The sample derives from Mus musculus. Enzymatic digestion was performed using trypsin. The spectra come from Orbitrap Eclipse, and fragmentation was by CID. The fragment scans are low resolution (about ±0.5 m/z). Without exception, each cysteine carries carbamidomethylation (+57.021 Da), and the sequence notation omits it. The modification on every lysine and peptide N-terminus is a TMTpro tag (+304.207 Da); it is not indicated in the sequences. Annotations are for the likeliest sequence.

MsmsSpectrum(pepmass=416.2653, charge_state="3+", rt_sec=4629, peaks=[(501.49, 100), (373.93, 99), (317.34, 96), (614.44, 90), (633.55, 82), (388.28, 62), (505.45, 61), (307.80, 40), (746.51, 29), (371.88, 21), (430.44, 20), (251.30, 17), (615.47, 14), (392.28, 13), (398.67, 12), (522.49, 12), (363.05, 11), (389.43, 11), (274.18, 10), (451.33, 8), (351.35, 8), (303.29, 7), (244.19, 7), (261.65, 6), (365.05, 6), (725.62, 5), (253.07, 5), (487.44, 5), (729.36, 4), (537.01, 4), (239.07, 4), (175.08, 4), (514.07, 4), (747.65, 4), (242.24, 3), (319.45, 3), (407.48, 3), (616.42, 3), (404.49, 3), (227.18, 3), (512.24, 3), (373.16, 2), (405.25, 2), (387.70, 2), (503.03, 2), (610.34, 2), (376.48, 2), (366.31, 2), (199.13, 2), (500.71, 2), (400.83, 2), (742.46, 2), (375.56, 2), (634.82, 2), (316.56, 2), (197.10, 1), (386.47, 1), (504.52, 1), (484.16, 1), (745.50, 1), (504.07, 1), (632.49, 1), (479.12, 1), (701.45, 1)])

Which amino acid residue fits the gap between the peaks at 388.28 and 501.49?
For a gap of 113.21, the match is leucine or isoleucine (L/I), with residue mass 113.08.

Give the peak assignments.
y1 = 175.08, y2 = 274.18, y3 = 388.28, y4 = 501.49, y4++ = 251.30, y5 = 614.44, y5++ = 307.80, y6 = 742.46, y6++ = 371.88, b1 = 392.28, b2 = 505.45, b3 = 633.55, b3++ = 317.34, b4 = 746.51, b4++ = 373.93, b5++ = 430.44, b7++ = 537.01, y3 isotope = 389.43, b4 isotope = 747.65

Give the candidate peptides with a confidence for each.
SLQLINVR
Probability: 99%
Not ruled out: -

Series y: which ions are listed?
y1, y2, y3, y4, y5 and y6.

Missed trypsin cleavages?
It has none.

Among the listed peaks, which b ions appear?
b1, b2, b3, b4, b5 and b7.

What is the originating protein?
Interphotoreceptor matrix proteoglycan 2 (Impg2, Q80XH2), residues 375 to 382.